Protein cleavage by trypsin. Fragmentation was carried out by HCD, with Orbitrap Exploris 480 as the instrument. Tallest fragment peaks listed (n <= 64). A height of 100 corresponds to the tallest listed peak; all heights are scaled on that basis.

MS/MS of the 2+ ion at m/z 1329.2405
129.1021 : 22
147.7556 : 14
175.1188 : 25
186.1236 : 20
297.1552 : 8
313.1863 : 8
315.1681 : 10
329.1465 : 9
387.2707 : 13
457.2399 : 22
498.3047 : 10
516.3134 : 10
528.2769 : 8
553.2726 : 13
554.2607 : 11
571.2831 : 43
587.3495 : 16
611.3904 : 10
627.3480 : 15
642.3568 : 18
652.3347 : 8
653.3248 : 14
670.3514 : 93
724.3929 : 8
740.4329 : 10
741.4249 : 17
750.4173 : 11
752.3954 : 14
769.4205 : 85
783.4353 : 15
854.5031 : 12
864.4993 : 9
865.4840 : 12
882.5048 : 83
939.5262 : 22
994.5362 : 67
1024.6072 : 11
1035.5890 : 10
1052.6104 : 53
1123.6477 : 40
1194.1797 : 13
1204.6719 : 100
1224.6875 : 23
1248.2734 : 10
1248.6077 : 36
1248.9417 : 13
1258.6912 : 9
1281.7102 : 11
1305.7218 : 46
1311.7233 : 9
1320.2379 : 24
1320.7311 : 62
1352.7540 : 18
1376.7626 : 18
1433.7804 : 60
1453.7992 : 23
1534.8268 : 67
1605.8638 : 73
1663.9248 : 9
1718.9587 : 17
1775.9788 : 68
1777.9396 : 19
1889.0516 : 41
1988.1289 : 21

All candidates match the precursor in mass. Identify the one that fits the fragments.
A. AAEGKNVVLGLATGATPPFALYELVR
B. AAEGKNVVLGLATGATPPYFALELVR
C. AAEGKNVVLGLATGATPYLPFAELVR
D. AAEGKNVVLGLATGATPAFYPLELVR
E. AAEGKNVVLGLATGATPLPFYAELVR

Best fit: E
Totals of matched b and y ions: 26 for A, 26 for B, 27 for C, 26 for D and 30 for E.

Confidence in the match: very strong, 99%
Labelled peaks: 175.1188 is y(1); 387.2707 is y(3); 516.3134 is y(4); 587.3495 is y(5); 750.4173 is y(6); 994.5362 is y(8); 1204.6719 is y(10); 1305.7218 is y(11); 1376.7626 is y(12); 1433.7804 is y(13); 1534.8268 is y(14); 1605.8638 is y(15); 1718.9587 is y(16); 1775.9788 is y(17); 1889.0516 is y(18); 1988.1289 is y(19); 329.1465 is b(4); 457.2399 is b(5); 571.2831 is b(6); 670.3514 is b(7); 769.4205 is b(8); 882.5048 is b(9); 939.5262 is b(10); 1052.6104 is b(11); 1123.6477 is b(12); 1224.6875 is b(13); 1281.7102 is b(14); 1352.7540 is b(15); 1453.7992 is b(16); 1663.9248 is b(18); 498.3047 is y(4)-H2O; 553.2726 is b(6)-H2O; 554.2607 is b(6)-NH3; 653.3248 is b(7)-NH3; 752.3954 is b(8)-NH3; 864.4993 is b(9)-H2O; 865.4840 is b(9)-NH3; 1035.5890 is b(11)-NH3; 642.3568 is a(7); 741.4249 is a(8); 1320.2379 is parent-H2O++; 1320.7311 is parent-NH3++; 186.1236 is int(GK); 297.1552 is int(EGK-H2O); 313.1863 is int(NVV); 315.1681 is int(EGK)